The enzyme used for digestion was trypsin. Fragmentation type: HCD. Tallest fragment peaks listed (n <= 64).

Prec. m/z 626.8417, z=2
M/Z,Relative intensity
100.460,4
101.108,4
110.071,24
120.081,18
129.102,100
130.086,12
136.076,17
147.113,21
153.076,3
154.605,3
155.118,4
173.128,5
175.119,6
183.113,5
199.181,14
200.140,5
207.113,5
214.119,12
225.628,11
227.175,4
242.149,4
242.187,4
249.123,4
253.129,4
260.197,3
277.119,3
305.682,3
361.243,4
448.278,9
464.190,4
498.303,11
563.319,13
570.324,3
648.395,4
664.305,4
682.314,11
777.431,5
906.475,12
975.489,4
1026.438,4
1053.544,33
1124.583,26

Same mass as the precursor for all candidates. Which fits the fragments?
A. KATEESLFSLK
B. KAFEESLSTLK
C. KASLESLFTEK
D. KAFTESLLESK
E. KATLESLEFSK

Answer B: KAFEESLSTLK. The matched b and y ions number 5 for A, 10 for B, 4 for C, 5 for D and 4 for E.

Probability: 0.99
Peak labels:
m/z 147.113: y1
m/z 260.197: y2
m/z 361.243: y3
m/z 448.278: y4
m/z 648.395: y6
m/z 777.431: y7
m/z 906.475: y8
m/z 1053.544: y9
m/z 1124.583: y10
m/z 200.140: b2
m/z 129.102: y1-H2O
m/z 130.086: y1-NH3
m/z 242.187: y2-H2O
m/z 183.113: b2-NH3
m/z 975.489: b9-H2O
m/z 101.108: a1
m/z 120.081: imm(F)